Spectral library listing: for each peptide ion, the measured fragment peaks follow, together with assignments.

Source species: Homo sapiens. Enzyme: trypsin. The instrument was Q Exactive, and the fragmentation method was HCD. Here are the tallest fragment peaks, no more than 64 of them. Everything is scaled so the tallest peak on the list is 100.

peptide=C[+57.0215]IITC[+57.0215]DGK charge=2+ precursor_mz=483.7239
101.071	2	?
102.055	4	?
110.071	5	?
116.017	3	?
116.071	2	?
117.066	2	?
120.081	9	?
127.087	1	?
129.102	15	y1-H2O
130.086	4	y1-NH3
133.043	16	a1
136.076	5	?
140.143	4	?
141.103	2	?
143.118	4	?
144.012	1	?
146.060	2	?
147.113	6	y1
155.118	7	?
157.134	9	?
161.038	10	?
165.102	2	?
169.170	2	?
175.119	3	?
183.113	5	?
185.129	2	?
186.124	2	y2-H2O
197.129	2	internal-IT-H2O
199.181	2	?
201.106	7	?
204.134	16	y2
213.124	1	?
215.138	3	internal-IT
219.077	2	?
228.116	5	?
229.101	9	?
245.186	11	?
246.127	100	a2
246.181	2	?
247.072	2	?
251.102	2	?
262.086	2	internal-TC[+57.0215]
262.151	4	?
274.122	21	b2
276.065	3	internal-C[+57.0215]D
319.161	8	y3
333.087	2	internal-C[+57.0215]DG
357.159	2	?
377.114	3	internal-TC[+57.0215]D
387.209	1	b3
461.183	2	y4-H2O
474.717	2	parent-H2O^2+
479.192	12	y4
490.196	2	internal-ITC[+57.0215]D
562.225	1	y5-H2O
580.240	23	y5
590.325	3	?
596.244	2	?
675.313	3	y6-H2O
689.363	1	?
690.353	1	?
693.323	39	y6
784.359	2	?
806.405	3	y7
How sure: 99%

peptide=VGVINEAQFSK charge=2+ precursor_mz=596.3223
100.076	7	?
101.071	32	Q immonium
102.055	7	E immonium
117.066	9	?
120.081	12	F immonium
127.087	7	?
129.066	12	?
129.102	62	a2
130.087	22	y1-NH3
133.086	8	?
136.076	12	?
143.118	21	?
145.097	11	?
147.113	36	y1
154.050	9	?
157.097	52	b2
173.092	10	?
175.119	6	?
185.165	36	internal-VI-CO
186.088	7	?
187.144	89	?
199.108	11	?
200.103	18	internal-AQ
210.088	8	?
211.145	32	?
213.160	8	internal-VI
215.139	16	?
227.103	13	?
228.134	16	internal-IN
234.145	25	y2
242.187	10	?
244.093	19	internal-NE
256.166	88	b3
257.126	11	?
260.197	11	?
270.180	8	internal-GVI
292.097	15	?
315.130	12	internal-NEA
341.255	16	?
346.176	12	y6-H2O^2+
355.161	6	?
378.129	7	?
381.214	34	y3
443.190	10	internal-NEAQ
492.247	7	y4-NH3
509.272	19	y4
509.781	10	?
510.282	14	?
565.298	7	?
580.310	36	y5
691.339	6	y6-H2O
709.354	23	y6
766.362	12	?
792.458	7	?
803.427	17	?
806.378	9	?
823.395	100	y7
865.436	10	?
902.499	20	?
936.479	78	y8
975.503	23	?
1018.549	8	?
1035.534	9	?
1092.565	28	y10
How sure: 99%

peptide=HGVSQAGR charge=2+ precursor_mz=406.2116
101.071	2	Q immonium
102.055	5	?
110.071	100	H immonium
112.087	3	R-NH3 immonium
113.071	1	?
115.087	2	?
116.071	2	?
117.066	1	?
122.071	3	?
129.102	10	?
130.050	1	?
130.065	1	?
130.087	2	?
131.082	2	?
136.076	1	?
138.066	5	?
140.143	17	?
141.066	6	?
141.102	3	?
143.118	2	?
147.113	4	?
148.060	1	?
150.066	2	?
151.052	4	?
155.081	1	?
156.077	3	?
157.170	4	?
158.093	5	y1-NH3
159.076	5	?
167.081	1	?
167.093	10	a2
171.113	1	?
175.119	9	y1
183.113	2	?
195.088	29	b2
209.055	3	?
212.103	5	?
215.114	2	y2-NH3
216.098	3	internal-SQ
217.083	2	?
229.117	6	?
230.151	6	?
251.069	2	?
251.174	4	?
255.145	1	?
269.114	5	?
270.110	3	?
272.172	7	?
276.145	7	b3-H2O
278.114	3	?
286.150	2	y3-NH3
294.155	5	b3
303.178	2	y3
326.281	3	?
343.177	2	?
347.126	3	?
387.190	3	?
388.198	25	?
396.727	2	?
397.208	2	parent-H2O^2+
518.269	12	y5
554.341	10	?
617.338	12	y6
674.358	46	y7
How sure: 98%